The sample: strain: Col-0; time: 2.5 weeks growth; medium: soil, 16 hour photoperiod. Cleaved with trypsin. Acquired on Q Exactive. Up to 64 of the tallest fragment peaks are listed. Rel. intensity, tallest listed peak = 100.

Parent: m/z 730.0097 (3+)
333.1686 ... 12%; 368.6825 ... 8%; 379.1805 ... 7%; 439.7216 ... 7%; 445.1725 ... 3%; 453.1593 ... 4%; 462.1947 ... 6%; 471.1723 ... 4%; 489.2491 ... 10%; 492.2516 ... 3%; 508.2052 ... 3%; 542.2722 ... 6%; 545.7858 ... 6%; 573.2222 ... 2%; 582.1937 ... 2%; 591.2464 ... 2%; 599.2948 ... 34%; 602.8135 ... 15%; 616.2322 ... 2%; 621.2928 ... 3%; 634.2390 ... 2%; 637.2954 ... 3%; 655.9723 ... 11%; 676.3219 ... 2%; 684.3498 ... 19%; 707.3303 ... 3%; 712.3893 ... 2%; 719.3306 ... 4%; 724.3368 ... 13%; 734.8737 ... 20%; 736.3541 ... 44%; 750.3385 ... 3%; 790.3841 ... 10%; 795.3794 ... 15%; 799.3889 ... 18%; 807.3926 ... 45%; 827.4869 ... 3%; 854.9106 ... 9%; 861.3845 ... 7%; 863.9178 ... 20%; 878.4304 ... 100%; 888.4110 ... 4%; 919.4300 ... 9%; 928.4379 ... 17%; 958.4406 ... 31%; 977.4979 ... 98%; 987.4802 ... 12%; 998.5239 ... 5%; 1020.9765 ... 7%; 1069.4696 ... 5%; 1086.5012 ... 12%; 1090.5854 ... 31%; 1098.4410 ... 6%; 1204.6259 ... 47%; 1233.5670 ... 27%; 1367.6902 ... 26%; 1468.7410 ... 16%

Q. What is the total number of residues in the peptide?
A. Length: 19 residues.

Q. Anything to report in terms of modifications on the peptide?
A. Nope.

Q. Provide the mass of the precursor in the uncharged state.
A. Computed: 2187.007 Da. Method: (m/z − 1.00728) × 3.

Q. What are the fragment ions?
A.
- y_4, 542.2722
- y_5 +G, 599.2948
- y_6 +H, 736.3541
- y_6++, 368.6825
- y_7 +A, 807.3926
- y_8 +A, 878.4304
- y_8++, 439.7216
- y_9 +V, 977.4979
- y_9++, 489.2491
- y_10 +I, 1090.5854
- y_11 +N, 1204.6259
- y_11++, 602.8135
- y_12 +Y, 1367.6902
- y_12++, 684.3498
- y_13 +T, 1468.7410
- y_13++, 734.8737
- y_14++ +E, 799.3889
- y_15++ +E, 863.9178
- y_16++ +E, 928.4379
- y_18++ +GQ, 1020.9765
- b_4, 462.1947
- b_5 +E, 591.2464
- b_9, 1098.4410
- y_6-NH3, 719.3306
- y_14-H2O++, 790.3841
- y_15-H2O++, 854.9106
- y_16-H2O++, 919.4300
- b_4-NH3, 445.1725
- p-NH3+++, 724.3368
- int. ETYN, 508.2052

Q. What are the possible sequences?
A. FGQEEETYNIVAAHGYFGR (99%)
Probable second peptide in the scan: LIFQYASFNNSR/2 at m/z 730.37, with y_7 795.3794, y_8 958.4406, y_9 1086.5012, y_10 1233.5670